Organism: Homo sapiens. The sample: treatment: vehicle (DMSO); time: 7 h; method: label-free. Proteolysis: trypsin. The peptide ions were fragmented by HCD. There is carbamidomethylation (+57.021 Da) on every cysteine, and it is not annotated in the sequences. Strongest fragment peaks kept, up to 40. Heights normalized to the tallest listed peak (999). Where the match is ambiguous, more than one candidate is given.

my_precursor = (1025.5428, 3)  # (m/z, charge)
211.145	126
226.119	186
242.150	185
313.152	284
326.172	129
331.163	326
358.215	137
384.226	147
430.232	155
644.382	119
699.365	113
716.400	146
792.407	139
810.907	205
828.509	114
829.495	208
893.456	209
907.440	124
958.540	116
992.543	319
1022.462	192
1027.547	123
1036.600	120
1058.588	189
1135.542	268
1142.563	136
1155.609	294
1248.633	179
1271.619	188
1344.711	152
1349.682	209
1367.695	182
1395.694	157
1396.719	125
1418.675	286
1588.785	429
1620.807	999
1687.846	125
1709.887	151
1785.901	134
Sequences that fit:
* TAELSPFIVFIAPTDQGTQTEALQQLQK	60%
Measured neutral mass: 3073.607 Da
Peak identities: y5 644.382, y7 828.509, y16++ 893.456, b9 958.540, y9 1058.588, y12 1344.711, y16 1785.901
Probable second peptide in the scan: TTQVPQFILDDFIQNDR (2+, m/z 1025.52): b3 331.163, b4 430.232, y6 792.407, y8 1022.462, y9 1135.542, y10 1248.633, y11 1395.694, y13 1620.807